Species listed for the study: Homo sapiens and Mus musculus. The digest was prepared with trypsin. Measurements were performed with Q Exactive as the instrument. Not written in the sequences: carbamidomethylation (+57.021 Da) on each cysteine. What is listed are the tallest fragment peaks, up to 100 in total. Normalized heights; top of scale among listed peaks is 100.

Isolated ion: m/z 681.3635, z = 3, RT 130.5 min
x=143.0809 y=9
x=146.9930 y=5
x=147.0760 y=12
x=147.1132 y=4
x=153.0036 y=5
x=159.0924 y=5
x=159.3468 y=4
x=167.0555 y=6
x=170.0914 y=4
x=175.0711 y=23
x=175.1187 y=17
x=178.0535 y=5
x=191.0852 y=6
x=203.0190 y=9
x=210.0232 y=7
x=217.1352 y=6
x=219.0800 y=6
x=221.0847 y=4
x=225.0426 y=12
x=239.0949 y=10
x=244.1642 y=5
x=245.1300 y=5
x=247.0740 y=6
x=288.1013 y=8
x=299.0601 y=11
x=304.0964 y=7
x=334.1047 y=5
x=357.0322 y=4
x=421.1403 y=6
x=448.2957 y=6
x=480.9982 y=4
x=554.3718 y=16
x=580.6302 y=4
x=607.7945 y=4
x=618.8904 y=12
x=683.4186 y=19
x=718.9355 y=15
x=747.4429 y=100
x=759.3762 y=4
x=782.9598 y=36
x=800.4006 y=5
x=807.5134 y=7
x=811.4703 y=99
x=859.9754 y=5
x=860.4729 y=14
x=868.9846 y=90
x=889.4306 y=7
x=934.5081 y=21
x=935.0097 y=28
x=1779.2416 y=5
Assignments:
147.0760 a(2)
175.0711 b(2)
175.1187 y(1)
191.0852 int. SM-28
219.0800 int. SM
247.0740 int. MD
288.1013 b(3)-18
304.0964 int. MDG
334.1047 int. SMD
421.1403 b(4)
448.2957 y(8)(2+)
554.3718 y(10)(2+)
618.8904 y(11)(2+)
683.4186 y(12)(2+)
718.9355 y(13)(2+)
747.4429 y(14)(2+)
782.9598 y(15)(2+)
807.5134 y(7)-17
811.4703 y(16)(2+)
859.9754 y(17)-18(2+)
860.4729 y(17)-17(2+)
868.9846 y(17)(2+)
934.5081 y(18)(2+)
935.0097 y(18)(2+)+i
Rank 1: SSMDGAGAEEVLAPLRLAVR - confident
Modified residues: none | Elemental formula: C86H148N26O29S | Error: +3.0 ppm | Share of listed intensity explained: 79% | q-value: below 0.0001 | Taxon: Homo sapiens | Measured neutral mass: 2041.069 Da | Residues whose order the peaks leave open: V11-L12, A13-V19